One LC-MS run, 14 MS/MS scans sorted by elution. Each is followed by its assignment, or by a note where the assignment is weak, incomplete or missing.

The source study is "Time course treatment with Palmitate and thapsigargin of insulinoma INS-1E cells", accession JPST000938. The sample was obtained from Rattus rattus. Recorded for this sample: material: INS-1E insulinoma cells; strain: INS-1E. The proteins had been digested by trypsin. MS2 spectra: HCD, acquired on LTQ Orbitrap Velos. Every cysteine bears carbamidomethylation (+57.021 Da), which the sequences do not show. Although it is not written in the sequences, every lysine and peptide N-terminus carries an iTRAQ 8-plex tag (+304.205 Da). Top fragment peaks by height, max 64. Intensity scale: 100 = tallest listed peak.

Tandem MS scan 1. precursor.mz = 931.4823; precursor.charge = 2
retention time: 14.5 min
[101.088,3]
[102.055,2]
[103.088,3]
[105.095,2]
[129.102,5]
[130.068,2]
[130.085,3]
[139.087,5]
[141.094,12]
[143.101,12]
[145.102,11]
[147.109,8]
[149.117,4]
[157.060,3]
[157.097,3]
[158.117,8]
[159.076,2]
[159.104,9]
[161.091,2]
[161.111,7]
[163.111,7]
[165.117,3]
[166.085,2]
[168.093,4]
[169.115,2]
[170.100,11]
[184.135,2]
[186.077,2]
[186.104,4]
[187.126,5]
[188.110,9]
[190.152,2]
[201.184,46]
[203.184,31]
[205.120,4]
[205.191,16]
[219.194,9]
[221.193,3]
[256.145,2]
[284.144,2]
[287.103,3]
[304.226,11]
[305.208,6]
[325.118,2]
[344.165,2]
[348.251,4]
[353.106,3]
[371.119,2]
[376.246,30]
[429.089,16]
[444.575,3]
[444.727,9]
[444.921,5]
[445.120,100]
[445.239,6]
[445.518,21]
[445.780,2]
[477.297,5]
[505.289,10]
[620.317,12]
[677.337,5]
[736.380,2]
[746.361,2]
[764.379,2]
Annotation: 376.246 b1, 620.317 b3, 505.289 b2, 305.208 whole tag, 677.337 b4, 477.297 a2, 348.251 a1, 205.120 y2, 746.361 b5-H2O, 764.379 b5, 102.055 imm E, 736.380 a5
Ranked matches: {"AEDGSSSKEGTSV": 0.90}

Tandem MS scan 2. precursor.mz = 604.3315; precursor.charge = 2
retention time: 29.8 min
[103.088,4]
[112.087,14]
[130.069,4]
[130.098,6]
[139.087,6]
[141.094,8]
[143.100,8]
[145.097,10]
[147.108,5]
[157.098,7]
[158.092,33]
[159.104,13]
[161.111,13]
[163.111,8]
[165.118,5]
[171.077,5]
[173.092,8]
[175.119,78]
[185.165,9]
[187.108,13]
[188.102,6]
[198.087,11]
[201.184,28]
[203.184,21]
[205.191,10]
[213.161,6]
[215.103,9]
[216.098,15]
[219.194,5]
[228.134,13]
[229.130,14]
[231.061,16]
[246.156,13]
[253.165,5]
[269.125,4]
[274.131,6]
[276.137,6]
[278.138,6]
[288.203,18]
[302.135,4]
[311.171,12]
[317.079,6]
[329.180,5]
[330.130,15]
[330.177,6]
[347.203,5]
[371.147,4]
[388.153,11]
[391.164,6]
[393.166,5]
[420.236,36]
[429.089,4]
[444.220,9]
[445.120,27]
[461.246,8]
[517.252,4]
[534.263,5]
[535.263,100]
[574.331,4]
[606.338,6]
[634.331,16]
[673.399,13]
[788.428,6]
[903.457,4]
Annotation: 535.263 b2, 175.119 y1, 420.236 b1, 158.092 y1-NH3, 634.331 b3, 216.098 int. NT, 229.130 y2-NH3, 112.087 imm R-NH3, 228.134 int. LN, 246.156 y2, 673.399 y6, 187.108 int. DV-CO, 311.171 int. LNT-H2O, 198.087 int. NT-H2O, 145.097 int. TA-CO, 444.220 y4-NH3, 185.165 int. VL-CO, 215.103 int. DV, 173.092 int. TA, 461.246 y4, 330.177 y3-NH3, 788.428 y7, 606.338 a3, 188.102 int. NT-CO, 213.161 int. VL, 347.203 y3, 329.180 int. LNT, 517.252 b2-H2O, 574.331 y5
Ranked matches: {"DDVLNTAR": 0.99}

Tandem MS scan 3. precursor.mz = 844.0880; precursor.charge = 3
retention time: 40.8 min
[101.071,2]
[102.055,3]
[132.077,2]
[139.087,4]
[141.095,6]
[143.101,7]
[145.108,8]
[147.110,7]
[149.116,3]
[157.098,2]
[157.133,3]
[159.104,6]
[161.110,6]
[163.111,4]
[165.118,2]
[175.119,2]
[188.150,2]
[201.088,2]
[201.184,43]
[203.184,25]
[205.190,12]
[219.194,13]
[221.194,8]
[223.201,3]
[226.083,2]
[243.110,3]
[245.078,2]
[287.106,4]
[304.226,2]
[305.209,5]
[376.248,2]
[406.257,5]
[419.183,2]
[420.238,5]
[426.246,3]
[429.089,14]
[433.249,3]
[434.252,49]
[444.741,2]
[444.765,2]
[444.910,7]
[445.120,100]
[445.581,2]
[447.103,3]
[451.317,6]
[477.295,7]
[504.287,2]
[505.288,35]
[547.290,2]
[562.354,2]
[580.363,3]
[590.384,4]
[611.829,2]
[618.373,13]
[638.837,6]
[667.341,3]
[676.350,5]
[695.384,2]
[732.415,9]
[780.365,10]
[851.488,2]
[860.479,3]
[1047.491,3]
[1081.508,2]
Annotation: 434.252 b1, 505.288 b2, 618.373 b3, 732.415 b4, 477.295 a2, 451.317 y1, 305.209 whole tag, 676.350 y8^2, 406.257 a1, 590.384 a3, 426.246 y4^2, 102.055 imm E, 667.341 y8-H2O^2, 580.363 y2, 860.479 b5, 695.384 y3, 851.488 y4, 562.354 y2-H2O, 101.071 imm Q, 611.829 y7^2
Ranked matches: {"EAINQGM(+15.99)DEELERDEK": 0.99}

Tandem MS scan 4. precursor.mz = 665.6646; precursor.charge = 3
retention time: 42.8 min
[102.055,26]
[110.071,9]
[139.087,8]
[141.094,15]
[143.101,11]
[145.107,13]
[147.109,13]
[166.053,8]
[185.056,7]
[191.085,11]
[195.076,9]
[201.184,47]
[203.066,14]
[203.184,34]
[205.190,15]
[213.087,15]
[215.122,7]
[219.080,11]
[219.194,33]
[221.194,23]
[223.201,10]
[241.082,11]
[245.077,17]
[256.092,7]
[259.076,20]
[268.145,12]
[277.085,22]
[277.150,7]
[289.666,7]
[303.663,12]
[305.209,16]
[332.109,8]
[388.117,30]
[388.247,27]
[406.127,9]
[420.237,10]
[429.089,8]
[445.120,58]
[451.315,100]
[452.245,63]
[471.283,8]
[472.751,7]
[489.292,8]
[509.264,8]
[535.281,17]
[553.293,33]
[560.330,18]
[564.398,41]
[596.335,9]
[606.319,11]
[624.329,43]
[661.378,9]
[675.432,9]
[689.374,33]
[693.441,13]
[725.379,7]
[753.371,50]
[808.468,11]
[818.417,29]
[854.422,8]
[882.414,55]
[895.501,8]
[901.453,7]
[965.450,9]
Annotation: 451.315 y1, 452.245 b1, 882.414 b5, 753.371 b4, 624.329 b3, 564.398 y2, 553.293 b2, 689.374 b4-CH4SO, 388.117 int. EEM(+15.99)-H2O, 818.417 b5-CH4SO, 102.055 imm E, 560.330 b3-CH4SO, 535.281 b2-H2O, 305.209 whole tag, 693.441 y3, 606.319 b3-H2O, 808.468 y4, 675.432 y3-H2O, 406.127 int. EEM(+15.99), 596.335 a3, 965.450 b6-CH4SO, 489.292 b2-CH4SO, 332.109 int. SDE, 895.501 y5, 854.422 a5, 725.379 a4
Ranked matches: {"M(+15.99)TAEEM(+15.99)ASDELK": 0.99}

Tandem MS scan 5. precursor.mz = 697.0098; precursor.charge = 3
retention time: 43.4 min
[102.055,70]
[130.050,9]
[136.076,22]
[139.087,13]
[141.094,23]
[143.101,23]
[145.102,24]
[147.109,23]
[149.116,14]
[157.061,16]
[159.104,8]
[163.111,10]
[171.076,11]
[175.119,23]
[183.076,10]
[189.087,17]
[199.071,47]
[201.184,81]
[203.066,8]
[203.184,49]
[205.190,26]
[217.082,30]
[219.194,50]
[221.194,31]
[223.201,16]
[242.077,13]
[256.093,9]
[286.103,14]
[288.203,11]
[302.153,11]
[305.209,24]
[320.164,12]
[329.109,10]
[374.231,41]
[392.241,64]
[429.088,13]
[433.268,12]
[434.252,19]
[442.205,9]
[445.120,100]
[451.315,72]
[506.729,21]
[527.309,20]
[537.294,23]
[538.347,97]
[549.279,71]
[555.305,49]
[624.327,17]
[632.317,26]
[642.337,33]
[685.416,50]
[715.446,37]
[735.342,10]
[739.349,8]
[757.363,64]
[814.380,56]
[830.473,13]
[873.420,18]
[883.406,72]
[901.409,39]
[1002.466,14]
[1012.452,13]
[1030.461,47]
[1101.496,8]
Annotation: 538.347 y2, 451.315 y1, 883.406 b6-H2O, 102.055 imm E, 757.363 b4, 392.241 b1, 814.380 b5, 685.416 y3, 555.305 b2, 1030.461 b7, 901.409 b6, 642.337 b3, 305.209 whole tag, 537.294 b2-H2O, 136.076 imm Y, 527.309 a2, 873.420 a6, 624.327 b3-H2O, 1002.466 a7, 1012.452 b7-H2O, 739.349 b4-H2O, 1101.496 b8
Ranked matches: {"SYSDGSEASSEFSK": 0.99}

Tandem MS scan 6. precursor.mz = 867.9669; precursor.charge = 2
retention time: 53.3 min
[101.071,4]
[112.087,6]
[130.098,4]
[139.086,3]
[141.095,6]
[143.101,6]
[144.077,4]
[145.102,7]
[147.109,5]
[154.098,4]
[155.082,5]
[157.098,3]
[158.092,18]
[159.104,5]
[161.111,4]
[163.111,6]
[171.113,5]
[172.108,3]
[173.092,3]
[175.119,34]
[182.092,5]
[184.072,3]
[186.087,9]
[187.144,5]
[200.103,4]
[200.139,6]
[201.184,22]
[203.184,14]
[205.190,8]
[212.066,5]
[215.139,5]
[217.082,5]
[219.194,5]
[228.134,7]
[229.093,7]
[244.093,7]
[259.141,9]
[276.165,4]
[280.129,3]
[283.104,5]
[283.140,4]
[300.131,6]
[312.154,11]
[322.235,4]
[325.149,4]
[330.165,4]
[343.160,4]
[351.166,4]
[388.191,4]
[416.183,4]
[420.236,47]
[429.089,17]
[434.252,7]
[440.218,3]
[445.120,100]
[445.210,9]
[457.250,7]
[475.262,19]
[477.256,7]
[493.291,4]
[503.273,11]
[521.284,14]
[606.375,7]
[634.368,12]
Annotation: 420.236 b1, 175.119 y1, 475.262 y4, 158.092 y1-NH3, 521.284 b2, 634.368 b3, 503.273 b2-H2O, 259.141 y2-NH3, 457.250 y4-H2O, 606.375 a3, 300.131 int. ANN, 112.087 imm R-NH3, 276.165 y2, 101.071 imm Q, 493.291 a2, 343.160 int. NLD
Ranked matches: {"DTLVANNLDQATR": 0.99}

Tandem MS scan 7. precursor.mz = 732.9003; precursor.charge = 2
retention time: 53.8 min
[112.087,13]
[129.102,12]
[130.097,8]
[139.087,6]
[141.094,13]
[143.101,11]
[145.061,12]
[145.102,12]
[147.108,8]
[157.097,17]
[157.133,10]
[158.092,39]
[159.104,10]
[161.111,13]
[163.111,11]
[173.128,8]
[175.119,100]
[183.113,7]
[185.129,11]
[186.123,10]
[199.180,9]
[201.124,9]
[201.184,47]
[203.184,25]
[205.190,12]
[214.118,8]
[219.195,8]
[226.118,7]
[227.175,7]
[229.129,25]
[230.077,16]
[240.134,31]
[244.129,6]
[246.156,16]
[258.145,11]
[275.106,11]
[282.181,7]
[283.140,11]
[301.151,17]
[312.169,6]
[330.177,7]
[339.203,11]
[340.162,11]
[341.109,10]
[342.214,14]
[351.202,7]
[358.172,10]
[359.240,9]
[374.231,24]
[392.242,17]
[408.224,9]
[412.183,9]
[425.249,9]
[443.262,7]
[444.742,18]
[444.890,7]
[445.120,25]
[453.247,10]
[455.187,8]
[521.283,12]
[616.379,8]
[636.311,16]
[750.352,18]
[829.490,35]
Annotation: 175.119 y1, 158.092 y1-NH3, 392.242 b1, 112.087 imm R-NH3, 521.283 b2, 616.379 b3-H2O
Ranked matches: {"SEISAGLDVNR": 0.80, "anything else": 0.20}

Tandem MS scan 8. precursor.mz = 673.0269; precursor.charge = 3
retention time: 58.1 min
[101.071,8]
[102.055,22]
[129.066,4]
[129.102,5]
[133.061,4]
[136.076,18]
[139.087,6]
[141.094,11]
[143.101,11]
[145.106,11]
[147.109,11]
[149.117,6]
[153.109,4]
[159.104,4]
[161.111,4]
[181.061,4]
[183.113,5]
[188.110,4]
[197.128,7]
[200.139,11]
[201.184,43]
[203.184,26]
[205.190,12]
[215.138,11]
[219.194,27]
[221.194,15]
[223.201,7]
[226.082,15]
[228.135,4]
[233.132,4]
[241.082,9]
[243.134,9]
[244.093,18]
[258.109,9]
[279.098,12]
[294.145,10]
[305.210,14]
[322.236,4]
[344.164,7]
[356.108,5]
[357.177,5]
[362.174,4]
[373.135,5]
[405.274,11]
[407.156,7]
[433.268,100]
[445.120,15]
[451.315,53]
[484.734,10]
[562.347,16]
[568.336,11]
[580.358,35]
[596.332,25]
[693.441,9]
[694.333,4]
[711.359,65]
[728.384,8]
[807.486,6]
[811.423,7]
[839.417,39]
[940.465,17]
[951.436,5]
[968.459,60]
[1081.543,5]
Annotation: 433.268 b1, 711.359 b3, 968.459 b5, 451.315 y1, 839.417 b4, 580.358 y2, 596.332 b2, 102.055 imm E, 136.076 imm Y, 244.093 int. DQ, 940.465 a5, 562.347 y2-H2O, 305.210 whole tag, 279.098 int. YD, 568.336 a2, 200.139 int. NL-CO, 405.274 a1, 215.138 int. EI-CO, 693.441 y3, 258.109 int. QE, 243.134 int. EI, 101.071 imm Q, 811.423 a4, 407.156 int. YDQ, 807.486 y4, 1081.543 b6, 373.135 int. DQE, 357.177 int. IEN, 951.436 b5-NH3, 694.333 b3-NH3, 228.135 int. NL
Ranked matches: {"QYDQEIENLEK": 0.99}

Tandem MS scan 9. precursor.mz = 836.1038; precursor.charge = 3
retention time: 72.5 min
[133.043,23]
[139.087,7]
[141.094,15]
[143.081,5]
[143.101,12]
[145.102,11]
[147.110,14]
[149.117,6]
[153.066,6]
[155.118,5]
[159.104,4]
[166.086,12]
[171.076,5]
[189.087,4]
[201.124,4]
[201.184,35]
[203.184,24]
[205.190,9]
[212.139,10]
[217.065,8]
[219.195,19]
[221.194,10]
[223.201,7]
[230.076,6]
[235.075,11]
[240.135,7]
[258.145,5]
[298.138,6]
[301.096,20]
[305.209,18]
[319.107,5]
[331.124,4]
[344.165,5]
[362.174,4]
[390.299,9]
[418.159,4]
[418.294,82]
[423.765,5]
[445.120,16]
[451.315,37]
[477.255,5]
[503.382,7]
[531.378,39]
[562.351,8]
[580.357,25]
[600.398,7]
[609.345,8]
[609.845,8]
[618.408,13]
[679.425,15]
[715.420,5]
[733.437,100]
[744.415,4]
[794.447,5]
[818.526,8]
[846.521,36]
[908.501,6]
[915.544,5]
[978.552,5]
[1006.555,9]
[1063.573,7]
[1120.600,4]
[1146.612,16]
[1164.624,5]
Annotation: 733.437 b4, 418.294 b1, 531.378 b2, 451.315 y1, 846.521 b5, 580.357 y2, 133.043 imm C(cam), 301.096 int. CGT-H2O, 305.209 whole tag, 1146.612 b8-H2O, 679.425 y3, 618.408 b3, 235.075 int. M(+15.99)S, 390.299 a1, 1006.555 b6, 562.351 y2-H2O, 217.065 int. M(+15.99)S-H2O, 818.526 a5, 600.398 b3-H2O, 240.135 int. GTV-H2O, 1063.573 b7, 503.382 a2, 908.501 y5, 230.076 int. ND, 1164.624 b8, 171.076 int. ST-H2O, 794.447 y4, 715.420 b4-H2O, 319.107 int. CGT, 258.145 int. GTV, 978.552 a6, 418.159 int. STND, 331.124 int. TND, 189.087 int. ST, 201.124 int. LS
Ranked matches: {"LLSDLCGTVM(+15.99)STNDVEK": 0.99}

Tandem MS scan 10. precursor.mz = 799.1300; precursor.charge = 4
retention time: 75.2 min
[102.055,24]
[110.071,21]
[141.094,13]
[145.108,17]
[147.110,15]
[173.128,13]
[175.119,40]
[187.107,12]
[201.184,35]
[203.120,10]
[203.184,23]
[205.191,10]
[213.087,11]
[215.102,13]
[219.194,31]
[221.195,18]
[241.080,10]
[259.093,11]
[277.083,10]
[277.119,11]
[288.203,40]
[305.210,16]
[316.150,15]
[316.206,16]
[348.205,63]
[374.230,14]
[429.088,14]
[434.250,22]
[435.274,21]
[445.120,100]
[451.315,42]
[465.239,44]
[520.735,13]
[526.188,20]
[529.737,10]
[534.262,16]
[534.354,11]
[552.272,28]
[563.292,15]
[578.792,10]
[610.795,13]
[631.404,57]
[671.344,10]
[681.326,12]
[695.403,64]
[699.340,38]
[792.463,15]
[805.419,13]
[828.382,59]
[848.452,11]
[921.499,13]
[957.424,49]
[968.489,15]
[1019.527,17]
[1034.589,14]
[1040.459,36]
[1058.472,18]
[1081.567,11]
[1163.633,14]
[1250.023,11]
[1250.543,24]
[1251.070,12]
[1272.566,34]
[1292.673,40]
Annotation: 695.403 y3, 348.205 y3^2, 828.382 b4, 631.404 y3-CH4SO, 957.424 b5, 465.239 b1, 451.315 y1, 699.340 b3, 1040.459 b6-H2O, 1272.566 b8, 552.272 b2, 102.055 imm E, 110.071 imm H, 1058.472 b6, 1019.527 y7-CH4SO, 316.206 y3-CH4SO^2, 534.262 b2-H2O, 305.210 whole tag, 316.150 int. TVD, 610.795 y8^2, 681.326 b3-H2O, 534.354 y2-CH4SO, 578.792 y8-CH4SO^2, 671.344 a3
Ranked matches: {"CSFEETVDVLM(+15.99)EAAAHGESDPM(+15.99)K": 0.90}

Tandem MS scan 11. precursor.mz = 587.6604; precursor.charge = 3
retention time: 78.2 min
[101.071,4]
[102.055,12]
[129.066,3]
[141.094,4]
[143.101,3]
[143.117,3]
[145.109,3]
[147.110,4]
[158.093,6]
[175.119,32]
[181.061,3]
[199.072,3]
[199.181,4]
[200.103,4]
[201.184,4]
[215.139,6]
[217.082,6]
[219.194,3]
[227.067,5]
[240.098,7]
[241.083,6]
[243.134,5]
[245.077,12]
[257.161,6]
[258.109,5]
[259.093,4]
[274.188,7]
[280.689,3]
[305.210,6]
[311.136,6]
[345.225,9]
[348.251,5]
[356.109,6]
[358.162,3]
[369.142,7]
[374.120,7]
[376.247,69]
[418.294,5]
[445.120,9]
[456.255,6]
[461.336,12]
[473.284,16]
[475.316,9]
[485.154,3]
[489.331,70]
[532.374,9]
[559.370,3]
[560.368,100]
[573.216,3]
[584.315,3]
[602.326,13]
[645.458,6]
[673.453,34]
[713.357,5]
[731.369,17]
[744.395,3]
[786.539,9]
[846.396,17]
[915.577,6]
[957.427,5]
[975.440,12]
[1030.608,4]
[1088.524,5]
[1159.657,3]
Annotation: 560.368 b3, 489.331 b2, 376.247 b1, 673.453 b4, 175.119 y1, 846.396 y7, 731.369 y6, 473.284 y4, 602.326 y5, 102.055 imm E, 975.440 y8, 245.077 int. ED, 461.336 a2, 532.374 a3, 345.225 y3, 786.539 b5, 274.188 y2, 240.098 int. EQ-H2O, 374.120 int. EDE, 305.210 whole tag, 241.083 int. EE-H2O, 915.577 b6, 356.109 int. EDE-H2O, 257.161 y2-NH3, 158.093 y1-NH3, 217.082 int. ED-CO, 456.255 y4-NH3, 215.139 int. LE-CO, 645.458 a4, 957.427 y8-H2O, 713.357 y6-H2O, 258.109 int. EQ, 243.134 int. LE, 348.251 a1, 227.067 int. ED-H2O, 1088.524 y9, 1030.608 b7, 101.071 imm Q, 259.093 int. EE, 200.103 int. QA, 584.315 y5-H2O, 358.162 int. LED, 1159.657 b8
Ranked matches: {"ALALLEDEEQAVR": 0.99}

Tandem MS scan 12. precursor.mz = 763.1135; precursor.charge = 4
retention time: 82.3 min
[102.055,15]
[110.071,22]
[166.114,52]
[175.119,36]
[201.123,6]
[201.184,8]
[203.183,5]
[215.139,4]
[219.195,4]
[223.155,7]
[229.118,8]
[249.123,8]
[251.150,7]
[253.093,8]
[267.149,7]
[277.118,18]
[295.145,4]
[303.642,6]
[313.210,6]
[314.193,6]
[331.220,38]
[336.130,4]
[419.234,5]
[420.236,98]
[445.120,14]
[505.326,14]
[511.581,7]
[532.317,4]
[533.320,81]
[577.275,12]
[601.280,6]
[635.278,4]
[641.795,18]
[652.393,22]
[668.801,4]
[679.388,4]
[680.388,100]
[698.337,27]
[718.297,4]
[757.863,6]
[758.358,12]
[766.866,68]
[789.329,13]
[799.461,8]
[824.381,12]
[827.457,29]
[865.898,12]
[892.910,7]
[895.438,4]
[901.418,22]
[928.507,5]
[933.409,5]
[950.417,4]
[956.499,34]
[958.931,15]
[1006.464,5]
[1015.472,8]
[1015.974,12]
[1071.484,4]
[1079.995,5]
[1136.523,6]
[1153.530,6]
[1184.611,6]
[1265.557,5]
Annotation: 680.388 b3, 420.236 b1, 533.320 b2, 766.866 y12^2, 166.114 y2^2, 331.220 y2, 175.119 y1, 956.499 b5, 827.457 b4, 698.337 y11^2, 652.393 a3, 110.071 imm H, 901.418 y7-H2O, 277.118 int. FE, 641.795 y10^2, 102.055 imm E, 505.326 a2, 789.329 y6-NH3, 577.275 y9^2, 758.358 y12-NH3^2, 824.381 y13^2, 249.123 int. FE-CO, 229.118 int. LD, 253.093 int. DH, 799.461 a4, 251.150 int. HL, 223.155 int. HL-CO, 267.149 int. FF-CO, 511.581 y12^3, 1184.611 b7, 313.210 y2-H2O, 303.642 y4^2, 201.123 int. LD-CO, 1153.530 y9, 314.193 y2-NH3, 757.863 y12-H2O^2, 1136.523 y9-NH3, 419.234 int. SFIA, 933.409 y15^2, 1265.557 y10-NH3, 928.507 a5, 295.145 int. FF, 718.297 y5-NH3
Ranked matches: {"DLFFELDAM(+15.99)DHLESFIAECDRR": 0.99}

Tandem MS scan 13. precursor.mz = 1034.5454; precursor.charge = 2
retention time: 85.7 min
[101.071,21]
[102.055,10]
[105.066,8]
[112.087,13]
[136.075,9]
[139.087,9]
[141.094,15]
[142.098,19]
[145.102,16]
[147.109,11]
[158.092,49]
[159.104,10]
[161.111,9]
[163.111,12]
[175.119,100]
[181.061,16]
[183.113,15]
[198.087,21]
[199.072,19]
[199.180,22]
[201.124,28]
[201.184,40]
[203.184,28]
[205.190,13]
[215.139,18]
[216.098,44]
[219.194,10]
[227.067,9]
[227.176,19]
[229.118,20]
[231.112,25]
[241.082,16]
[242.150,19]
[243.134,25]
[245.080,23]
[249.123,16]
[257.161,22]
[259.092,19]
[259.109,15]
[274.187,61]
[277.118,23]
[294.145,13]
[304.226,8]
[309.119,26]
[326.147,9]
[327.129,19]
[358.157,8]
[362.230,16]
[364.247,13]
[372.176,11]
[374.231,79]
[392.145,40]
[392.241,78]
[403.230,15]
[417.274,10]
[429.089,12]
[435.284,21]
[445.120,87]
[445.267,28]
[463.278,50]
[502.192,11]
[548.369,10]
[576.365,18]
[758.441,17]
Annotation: 175.119 y1, 392.241 b1, 274.187 y2, 463.278 b2, 158.092 y1-NH3, 392.145 int. FED, 445.267 b2-H2O, 257.161 y2-NH3, 435.284 a2, 101.071 imm Q, 576.365 b3, 758.441 y6, 403.230 y3, 112.087 imm R-NH3, 364.247 a1, 372.176 int. LEE, 548.369 a3, 102.055 imm E, 358.157 int. EDL
Ranked matches: {"SALQSQFEDLLEEVR": 0.99}

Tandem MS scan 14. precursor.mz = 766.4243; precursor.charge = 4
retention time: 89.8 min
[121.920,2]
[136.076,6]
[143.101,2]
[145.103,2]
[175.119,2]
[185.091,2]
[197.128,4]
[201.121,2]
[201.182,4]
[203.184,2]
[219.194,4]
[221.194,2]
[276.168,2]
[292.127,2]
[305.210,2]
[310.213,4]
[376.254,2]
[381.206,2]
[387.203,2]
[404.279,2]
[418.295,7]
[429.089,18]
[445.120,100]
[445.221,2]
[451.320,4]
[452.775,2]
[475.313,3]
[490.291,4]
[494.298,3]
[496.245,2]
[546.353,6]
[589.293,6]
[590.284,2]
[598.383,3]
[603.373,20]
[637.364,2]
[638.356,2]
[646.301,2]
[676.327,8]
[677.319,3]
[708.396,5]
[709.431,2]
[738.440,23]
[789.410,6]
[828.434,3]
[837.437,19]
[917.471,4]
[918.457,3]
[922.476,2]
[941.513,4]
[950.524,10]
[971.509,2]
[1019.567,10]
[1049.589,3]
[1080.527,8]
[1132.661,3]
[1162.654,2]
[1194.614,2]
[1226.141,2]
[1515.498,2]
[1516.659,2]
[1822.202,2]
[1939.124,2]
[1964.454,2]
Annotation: 837.437 b5, 950.524 b6, 1080.527 y9, 676.327 y6, 789.410 y7, 589.293 y5, 136.076 imm Y, 708.396 b4, 490.291 b2, 310.213 int. PVL, 917.471 y8, 1049.589 b7, 677.319 y6 isotope, 494.298 int. PSPVL, 276.168 y2, 376.254 b1, 637.364 b3, 305.210 whole tag, 175.119 y1, 1162.654 b8, 387.203 y3-H2O
Ranked matches: {"ANFAELVLVDPSPVLIYQISPSETR": 0.99}